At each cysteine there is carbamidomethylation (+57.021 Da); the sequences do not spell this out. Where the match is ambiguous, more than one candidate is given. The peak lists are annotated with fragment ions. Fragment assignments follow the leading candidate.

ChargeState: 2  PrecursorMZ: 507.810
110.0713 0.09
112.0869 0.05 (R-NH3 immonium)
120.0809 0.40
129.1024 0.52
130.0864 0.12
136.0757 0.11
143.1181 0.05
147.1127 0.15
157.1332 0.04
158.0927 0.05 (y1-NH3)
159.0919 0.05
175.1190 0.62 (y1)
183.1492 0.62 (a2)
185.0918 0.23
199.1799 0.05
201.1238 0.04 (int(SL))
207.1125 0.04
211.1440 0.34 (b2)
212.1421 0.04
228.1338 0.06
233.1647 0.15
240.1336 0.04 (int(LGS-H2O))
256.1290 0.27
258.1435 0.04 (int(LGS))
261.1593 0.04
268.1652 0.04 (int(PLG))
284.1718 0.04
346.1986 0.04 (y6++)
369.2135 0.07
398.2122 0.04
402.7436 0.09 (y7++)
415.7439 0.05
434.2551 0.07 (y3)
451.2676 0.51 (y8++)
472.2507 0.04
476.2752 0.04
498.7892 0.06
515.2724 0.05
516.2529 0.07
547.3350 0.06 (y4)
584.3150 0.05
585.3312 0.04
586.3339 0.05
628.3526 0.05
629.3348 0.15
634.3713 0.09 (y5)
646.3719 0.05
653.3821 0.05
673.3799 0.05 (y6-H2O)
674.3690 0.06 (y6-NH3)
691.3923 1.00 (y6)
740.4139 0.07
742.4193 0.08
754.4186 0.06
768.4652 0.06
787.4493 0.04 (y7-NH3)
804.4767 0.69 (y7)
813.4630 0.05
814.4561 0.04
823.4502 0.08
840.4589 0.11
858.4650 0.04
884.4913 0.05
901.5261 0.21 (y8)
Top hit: LPLGSLMKR
Confidence in the match: 0.99
Modified residues: none; Chemical formula: C45H83N13O11S; Share of listed intensity explained: 55%; Backbone bonds with an ion: 7 of 8; Measured neutral mass: 1013.605 Da

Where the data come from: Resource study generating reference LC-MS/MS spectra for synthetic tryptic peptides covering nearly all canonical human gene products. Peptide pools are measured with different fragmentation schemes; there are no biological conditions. Sample details: run type: standard. The technique used to fragment the peptides was HCD. The peptides are synthetic standards.